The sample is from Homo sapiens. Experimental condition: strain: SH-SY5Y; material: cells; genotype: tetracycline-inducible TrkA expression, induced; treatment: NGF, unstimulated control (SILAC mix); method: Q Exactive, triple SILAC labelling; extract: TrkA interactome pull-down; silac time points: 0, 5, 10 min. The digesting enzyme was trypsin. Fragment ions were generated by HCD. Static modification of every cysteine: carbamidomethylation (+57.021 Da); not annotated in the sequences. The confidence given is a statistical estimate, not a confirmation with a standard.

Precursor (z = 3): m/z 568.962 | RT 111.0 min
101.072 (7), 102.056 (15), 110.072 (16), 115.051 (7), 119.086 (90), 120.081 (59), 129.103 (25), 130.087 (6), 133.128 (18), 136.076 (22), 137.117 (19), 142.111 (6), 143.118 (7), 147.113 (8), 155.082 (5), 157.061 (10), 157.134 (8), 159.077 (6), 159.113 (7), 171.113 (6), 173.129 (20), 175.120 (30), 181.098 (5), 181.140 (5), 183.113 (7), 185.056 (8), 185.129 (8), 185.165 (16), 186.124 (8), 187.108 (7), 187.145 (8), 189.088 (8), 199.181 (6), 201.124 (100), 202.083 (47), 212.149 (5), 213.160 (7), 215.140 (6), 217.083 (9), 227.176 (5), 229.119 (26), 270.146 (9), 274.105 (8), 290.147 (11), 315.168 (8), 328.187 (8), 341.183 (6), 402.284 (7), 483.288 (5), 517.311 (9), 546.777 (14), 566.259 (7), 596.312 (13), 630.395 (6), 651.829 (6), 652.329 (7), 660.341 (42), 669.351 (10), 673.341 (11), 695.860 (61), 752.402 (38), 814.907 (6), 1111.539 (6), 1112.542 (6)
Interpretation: SNLAQVIRQEFEDR
Est. probability: 99%
Mods: none | Elemental formula: C72H117N23O25 | Taxon: Homo sapiens | Neutral mass: 1703.864 Da
Fragment assignments: 695.860 (y11^2), 120.081 (F immonium), 202.083 (b2), 660.341 (y10^2), 752.402 (y12^2), 175.120 (y1), 102.056 (E immonium), 546.777 (y8^2), 596.312 (y9^2), 290.147 (y2), 185.056 (b2-NH3), 315.168 (b3), 101.072 (Q immonium), 652.329 (y10-NH3^2 M+1), 566.259 (y4), 651.829 (y10-NH3^2)